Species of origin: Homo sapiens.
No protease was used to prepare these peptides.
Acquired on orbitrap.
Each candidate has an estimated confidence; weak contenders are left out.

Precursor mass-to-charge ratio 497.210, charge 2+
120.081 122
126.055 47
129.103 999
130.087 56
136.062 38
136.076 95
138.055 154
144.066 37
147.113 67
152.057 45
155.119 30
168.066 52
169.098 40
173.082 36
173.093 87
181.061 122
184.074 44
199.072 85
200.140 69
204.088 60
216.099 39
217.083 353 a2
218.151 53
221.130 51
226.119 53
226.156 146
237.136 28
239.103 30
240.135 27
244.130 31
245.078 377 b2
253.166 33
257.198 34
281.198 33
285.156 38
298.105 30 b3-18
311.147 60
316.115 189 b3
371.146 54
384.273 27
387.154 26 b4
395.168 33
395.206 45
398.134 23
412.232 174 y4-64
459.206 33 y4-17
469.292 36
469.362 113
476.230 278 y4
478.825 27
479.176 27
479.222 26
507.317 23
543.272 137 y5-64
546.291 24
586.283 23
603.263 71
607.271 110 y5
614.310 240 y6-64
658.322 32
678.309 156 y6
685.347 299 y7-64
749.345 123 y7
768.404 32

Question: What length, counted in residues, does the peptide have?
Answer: Number of residues: 9.

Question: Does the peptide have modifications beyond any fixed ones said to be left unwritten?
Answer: Yes, record oxidation on M9.

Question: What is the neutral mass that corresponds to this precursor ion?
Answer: The expression (m/z − 1.00728) × 2 evaluates to 992.405 Da.

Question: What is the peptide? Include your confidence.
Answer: DEAAMPRGM[Oxidation] [almost certain, 98%]

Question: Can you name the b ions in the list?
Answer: b2, b3 and b4.

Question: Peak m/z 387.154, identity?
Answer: The annotation at m/z 387.154 is b4, which stands for the first 4 residues (DEAA), charge 1+.

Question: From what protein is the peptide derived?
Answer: Protein LMBR1L (LMBR1L, Q6UX01), residues 327 to 335.

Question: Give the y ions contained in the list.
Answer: y4, y5, y6 and y7.